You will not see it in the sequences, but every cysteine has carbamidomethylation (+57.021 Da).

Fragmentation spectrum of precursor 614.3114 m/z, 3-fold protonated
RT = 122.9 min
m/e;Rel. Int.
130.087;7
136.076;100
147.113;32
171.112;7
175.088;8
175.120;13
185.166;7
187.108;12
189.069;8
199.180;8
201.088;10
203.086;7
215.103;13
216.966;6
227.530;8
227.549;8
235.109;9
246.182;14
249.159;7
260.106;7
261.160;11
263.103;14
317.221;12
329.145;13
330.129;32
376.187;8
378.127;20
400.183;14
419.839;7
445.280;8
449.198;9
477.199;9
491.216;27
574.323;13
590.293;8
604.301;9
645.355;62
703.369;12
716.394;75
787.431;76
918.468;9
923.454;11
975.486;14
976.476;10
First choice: VDDFILYGMAAAEQAVK
Estimated confidence: secure, 99%
Modified residues: none | Elemental formula: C83H129N19O26S | Calculated mass: 1839.9077 Da | Precursor mass error: +2.5 ppm | Matched intensity: 84% | Cleavages seen: 15 of 16 | Protein's organism: Paracoccus denitrificans | Measured neutral mass: 1839.912 Da | Order not fixed by the main ion series: V1-D2
Fragment matches: 130.087: y1-NH3, 136.076: imm Y, 147.113: y1, 171.112: int. AV, 187.108: a2, 189.069: int. GM, 201.088: int. AE, 203.086: int. MA, 215.103: b2, 235.109: int. DF-CO, 246.182: y2, 260.106: int. GMA, 261.160: int. FI, 263.103: int. DF, 317.221: y3, 329.145: int. AEQ, 330.129: b3, 376.187: int. DFI, 400.183: int. AAEQ, 445.280: y4, 477.199: b4, 491.216: int. DDFI, 574.323: y5, 590.293: b5, 645.355: y6, 703.369: b6, 716.394: y7, 787.431: y8, 918.468: y9, 923.454: b8, 975.486: y10

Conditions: The sample was prepared from Paracoccus denitrificans PD1222. Proteolytic enzyme: trypsin. The spectra were recorded on Q Exactive.